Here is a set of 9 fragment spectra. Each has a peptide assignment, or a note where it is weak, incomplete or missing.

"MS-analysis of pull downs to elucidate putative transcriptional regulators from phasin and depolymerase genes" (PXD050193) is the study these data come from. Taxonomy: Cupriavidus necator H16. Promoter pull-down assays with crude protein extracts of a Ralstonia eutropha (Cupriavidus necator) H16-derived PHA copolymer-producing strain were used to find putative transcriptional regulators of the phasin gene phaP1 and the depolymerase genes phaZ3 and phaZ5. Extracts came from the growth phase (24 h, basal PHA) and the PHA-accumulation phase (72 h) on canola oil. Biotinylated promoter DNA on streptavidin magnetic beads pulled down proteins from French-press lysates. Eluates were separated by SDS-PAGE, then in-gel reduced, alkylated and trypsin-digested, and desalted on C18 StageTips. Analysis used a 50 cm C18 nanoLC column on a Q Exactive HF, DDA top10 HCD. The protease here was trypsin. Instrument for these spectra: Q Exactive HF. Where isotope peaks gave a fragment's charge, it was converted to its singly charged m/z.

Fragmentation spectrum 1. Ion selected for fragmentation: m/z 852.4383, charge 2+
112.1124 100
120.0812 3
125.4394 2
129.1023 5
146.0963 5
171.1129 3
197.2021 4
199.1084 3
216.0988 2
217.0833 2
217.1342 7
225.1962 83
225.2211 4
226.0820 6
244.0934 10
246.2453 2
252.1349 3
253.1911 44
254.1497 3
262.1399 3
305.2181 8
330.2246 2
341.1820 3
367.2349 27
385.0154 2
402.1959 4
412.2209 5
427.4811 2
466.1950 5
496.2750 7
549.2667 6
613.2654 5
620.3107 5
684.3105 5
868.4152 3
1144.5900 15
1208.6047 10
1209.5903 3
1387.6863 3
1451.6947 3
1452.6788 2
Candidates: {"[Delta:H(2)C(2)]-IINEPTAAALAFGM[Oxidation]DK": "90%"}
Monoisotopic mass: 1702.8600 Da
Error: +1.2 ppm
Intensity explained: 83%
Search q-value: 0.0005
Protein: Chaperone protein DnaK (dnaK, Q0K757)
Location: 168-183
Taxon: Cupriavidus necator
Peak annotations: a1 (112.11) | immonium F (120.08) | y1-H2O (129.10) | internal PT-CO (171.11) | internal PT (199.11) | internal NE-CO (216.10) | a2 (225.20) | internal NE-H2O (226.08) | internal NE (244.09) | b2 (253.19) | y2 (262.14) | internal PTAA (341.18) | b3 (367.23) | y4-CH4SO (402.20) | internal PTAAA (412.22) | y4 (466.20) | b4 (496.28) | y5-CH4SO (549.27) | y5 (613.27) | y6 (684.31) | y8 (868.42) | y12 (1208.60) | y14-CH4SO (1387.69) | y14 (1451.69)

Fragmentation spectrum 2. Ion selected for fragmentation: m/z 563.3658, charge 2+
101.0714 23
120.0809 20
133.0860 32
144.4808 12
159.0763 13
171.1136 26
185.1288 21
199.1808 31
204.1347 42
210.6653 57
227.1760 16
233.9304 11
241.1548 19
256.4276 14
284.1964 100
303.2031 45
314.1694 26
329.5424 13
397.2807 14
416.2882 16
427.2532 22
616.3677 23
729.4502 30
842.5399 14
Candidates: no peptide assigned

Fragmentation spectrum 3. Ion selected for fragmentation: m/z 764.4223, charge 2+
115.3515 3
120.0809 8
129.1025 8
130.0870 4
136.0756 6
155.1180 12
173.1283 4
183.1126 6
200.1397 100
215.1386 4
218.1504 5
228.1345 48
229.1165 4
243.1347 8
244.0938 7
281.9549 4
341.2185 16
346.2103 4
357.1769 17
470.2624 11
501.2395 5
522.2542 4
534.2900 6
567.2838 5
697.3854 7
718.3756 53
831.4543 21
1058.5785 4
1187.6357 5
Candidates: {"[Carbamidomethyl]-GILENIIPSSTGAAK": "70%"}
Peak annotations: y1-H2O (129.10) | y1-NH3 (130.09) | a2 (200.14) | internal LE-CO (215.14) | y2 (218.15) | b2 (228.13) | internal LE (243.13) | internal EN (244.09) | b3 (341.22) | y4 (346.21) | internal LEN (357.18) | b4 (470.26) | y6 (534.29) | b5-NH3 (567.28) | b6 (697.39) | y8 (718.38) | y9 (831.45) | y11 (1058.58) | y12 (1187.64)

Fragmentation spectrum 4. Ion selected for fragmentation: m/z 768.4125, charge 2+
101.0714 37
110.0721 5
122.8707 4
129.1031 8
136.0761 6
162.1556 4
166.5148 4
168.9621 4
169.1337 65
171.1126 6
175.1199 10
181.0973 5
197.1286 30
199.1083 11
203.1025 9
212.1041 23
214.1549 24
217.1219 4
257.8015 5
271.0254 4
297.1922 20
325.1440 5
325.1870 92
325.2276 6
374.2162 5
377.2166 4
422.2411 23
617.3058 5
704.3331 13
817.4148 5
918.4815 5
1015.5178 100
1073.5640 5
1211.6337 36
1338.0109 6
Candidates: {"[Delta:H(2)C(2)]-LGQPVPTLSGGEAQR": "90%"}
Monoisotopic mass: 1534.8104 Da
Error: +0.1 ppm
Intensity explained: 78%
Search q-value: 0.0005
Protein: UvrABC system protein A (uvrA2, Q0K0W6)
Location: 857-871
Taxon: Cupriavidus necator
Peak annotations: immonium Q (101.07) | a2 (169.13) | internal PT-CO (171.11) | y1 (175.12) | internal PT-H2O (181.10) | b2 (197.13) | internal PT (199.11) | a3 (297.19) | b3 (325.19) | y3 (374.22) | b4 (422.24) | y6 (617.31) | y7 (704.33) | y8 (817.41) | y9 (918.48) | y10 (1015.52) | y12 (1211.63)

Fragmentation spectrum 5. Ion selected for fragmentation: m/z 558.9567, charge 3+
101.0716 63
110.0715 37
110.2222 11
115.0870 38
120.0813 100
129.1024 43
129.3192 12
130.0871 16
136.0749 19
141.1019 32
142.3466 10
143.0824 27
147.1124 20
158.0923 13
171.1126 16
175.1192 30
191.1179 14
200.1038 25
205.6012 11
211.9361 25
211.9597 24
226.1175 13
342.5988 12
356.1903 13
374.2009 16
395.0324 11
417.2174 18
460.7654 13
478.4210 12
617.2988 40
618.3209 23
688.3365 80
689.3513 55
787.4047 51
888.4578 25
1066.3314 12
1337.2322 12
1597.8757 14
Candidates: {"[Carbamidomethyl]-KSTPFAAQVAAENAGR": "30%", "K[Carbamidomethyl]STPFAAQVAAENAGR": "10%"}
These differ only in where the modification sits.
Peak annotations (best match): immonium Q (101.07) | internal AA-CO (115.09) | immonium F (120.08) | internal AA (143.08) | y1-NH3 (158.09) | internal VA (171.11) | y1 (175.12) | internal AQ (200.10) | b3-H2O (356.19) | b3 (374.20) | y4 (417.22) | y6 (617.30) | b5 (618.32) | y7 (688.34) | b6 (689.35) | y8 (787.40) | b8 (888.46)

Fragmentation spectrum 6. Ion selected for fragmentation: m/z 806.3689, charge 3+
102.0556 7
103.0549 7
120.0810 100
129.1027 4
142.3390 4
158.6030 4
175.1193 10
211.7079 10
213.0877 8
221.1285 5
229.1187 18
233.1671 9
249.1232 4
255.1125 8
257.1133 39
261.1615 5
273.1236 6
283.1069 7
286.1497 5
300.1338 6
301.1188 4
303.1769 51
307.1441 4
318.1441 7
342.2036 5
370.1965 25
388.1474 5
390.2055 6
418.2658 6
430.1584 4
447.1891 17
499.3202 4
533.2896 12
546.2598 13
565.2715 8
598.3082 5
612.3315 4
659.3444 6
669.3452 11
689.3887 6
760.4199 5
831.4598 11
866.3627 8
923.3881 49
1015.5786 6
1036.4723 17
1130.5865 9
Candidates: {"[Acetyl]-QFEVLSTNGDTFLGGEDFDQR": "85%"}
Chemical formula: C105H153N27O39
Monoisotopic mass: 2416.0819 Da
Error: +1.2 ppm
Intensity explained: 63%
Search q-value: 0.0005
Protein: Chaperone protein DnaK (dnaK, Q0K757)
Location: 216-236
Taxon: Cupriavidus necator
Peak annotations: immonium E (102.06) | immonium F (120.08) | y1 (175.12) | internal TF-CO (221.13) | internal EV (229.12) | internal FL-CO (233.17) | internal TF (249.12) | internal FL (261.16) | y2-NH3 (286.15) | b2-H2O (300.13) | b2-NH3 (301.12) | y2 (303.18) | b2 (318.14) | internal EVL (342.20) | internal TNGD (388.15) | b3-NH3 (430.16) | b3 (447.19) | b4 (546.26) | y4 (565.27) | b5 (659.34) | y7 (866.36) | y8 (923.39) | y9 (1036.47)

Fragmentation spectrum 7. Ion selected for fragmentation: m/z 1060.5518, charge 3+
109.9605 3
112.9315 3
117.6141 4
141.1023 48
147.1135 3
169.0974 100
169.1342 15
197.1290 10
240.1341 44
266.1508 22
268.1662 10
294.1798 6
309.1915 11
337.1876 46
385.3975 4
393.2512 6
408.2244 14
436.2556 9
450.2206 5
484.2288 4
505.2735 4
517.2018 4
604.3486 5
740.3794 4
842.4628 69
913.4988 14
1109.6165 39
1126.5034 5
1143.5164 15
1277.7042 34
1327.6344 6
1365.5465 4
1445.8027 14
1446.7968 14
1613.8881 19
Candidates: {"TPATANALC[Carbamidomethyl]DGALAPAAPAPAPAPVAPPVVSSEK": "90%"}
Chemical formula: C140H227N37O45S
Monoisotopic mass: 3178.6332 Da
Error: +0.1 ppm
Intensity explained: 64%
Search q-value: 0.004
Protein: OmpA family protein (H16_A0788, Q0KDI6)
Location: 60-93
Taxon: Cupriavidus necator
Peak annotations: y1 (147.11) | internal APA (240.13) | internal PAP (266.15) | internal APV (268.17) | internal PPV (294.18) | internal PAAP (337.19) | internal PPVV (393.25) | internal PAAPA (408.22) | internal PAPVA (436.26) | y4 (450.22) | internal PAAPAP (505.27) | y8 (842.46) | y9 (913.50) | y11 (1109.62) | b12 (1143.52) | y13 (1277.70) | b14 (1327.63) | y15 (1445.80) | y15 13C (1446.80) | y17 (1613.89)

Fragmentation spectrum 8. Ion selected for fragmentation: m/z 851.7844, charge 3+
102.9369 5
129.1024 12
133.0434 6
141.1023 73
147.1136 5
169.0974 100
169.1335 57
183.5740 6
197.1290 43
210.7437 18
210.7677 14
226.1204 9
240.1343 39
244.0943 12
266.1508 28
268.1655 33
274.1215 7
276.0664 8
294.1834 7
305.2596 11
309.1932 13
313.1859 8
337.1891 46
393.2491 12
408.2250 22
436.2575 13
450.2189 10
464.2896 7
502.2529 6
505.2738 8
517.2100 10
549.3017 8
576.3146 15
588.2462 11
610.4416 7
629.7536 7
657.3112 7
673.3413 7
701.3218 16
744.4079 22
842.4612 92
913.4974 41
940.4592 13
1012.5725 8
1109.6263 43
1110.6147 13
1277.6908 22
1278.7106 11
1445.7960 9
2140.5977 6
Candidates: {"LC[Carbamidomethyl]DGALAPAAPAPAPAPVAPPVVSSEK": "90%"}
Chemical formula: C114H185N29O35S
Monoisotopic mass: 2552.3309 Da
Error: +0.2 ppm
Intensity explained: 52%
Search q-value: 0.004
Protein: OmpA family protein (H16_A0788, Q0KDI6)
Location: 67-93
Taxon: Cupriavidus necator
Peak annotations: y1-H2O (129.10) | immonium C(cam) (133.04) | y1 (147.11) | internal APA (240.13) | internal DGA (244.09) | internal PAP (266.15) | internal APV (268.17) | b2 (274.12) | internal PPV (294.18) | internal GALA (313.19) | internal PAAP (337.19) | internal PPVV (393.25) | internal PAAPA (408.23) | internal PAPVA (436.26) | y4 (450.22) | internal PAAPAP (505.27) | b5 (517.21) | b7 (701.32) | y8 (842.46) | y9 (913.50) | b10 (940.46) | y10 (1012.57) | y11 (1109.63) | y13 (1277.69) | y15 (1445.80)

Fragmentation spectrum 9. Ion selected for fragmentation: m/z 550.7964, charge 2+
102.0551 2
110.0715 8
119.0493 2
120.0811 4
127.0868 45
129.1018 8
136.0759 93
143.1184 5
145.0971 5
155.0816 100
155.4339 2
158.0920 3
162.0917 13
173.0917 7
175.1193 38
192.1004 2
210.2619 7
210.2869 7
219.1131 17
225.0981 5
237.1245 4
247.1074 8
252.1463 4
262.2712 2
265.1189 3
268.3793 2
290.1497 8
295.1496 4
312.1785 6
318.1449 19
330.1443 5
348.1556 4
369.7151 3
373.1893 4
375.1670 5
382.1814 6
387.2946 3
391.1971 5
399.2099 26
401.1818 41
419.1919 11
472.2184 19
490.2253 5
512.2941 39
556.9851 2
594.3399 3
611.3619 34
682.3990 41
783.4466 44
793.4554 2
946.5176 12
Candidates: {"[Delta:H(2)C(2)]-AGYTAVISHR": "90%"}
Monoisotopic mass: 1099.5774 Da
Error: +0.7 ppm
Intensity explained: 86%
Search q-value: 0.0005
Protein: Enolase (eno, Q0KCE2)
Location: 359-368
Taxon: Cupriavidus necator
Peak annotations: immonium H (110.07) | a2 (127.09) | immonium Y (136.08) | internal TA-CO (145.10) | b2 (155.08) | y1-NH3 (158.09) | internal TA (173.09) | y1 (175.12) | internal SH (225.10) | internal YT-CO (237.12) | internal YT-H2O (247.11) | internal YT (265.12) | a3 (290.15) | y2-NH3 (295.15) | y2 (312.18) | b3 (318.14) | y3-NH3 (382.18) | a4 (391.20) | y3 (399.21) | b4-H2O (401.18) | b4 (419.19) | b5-H2O (472.22) | b5 (490.23) | y4 (512.29) | y5-NH3 (594.34) | y5 (611.36) | y6 (682.40) | y7 (783.45) | y8 (946.52)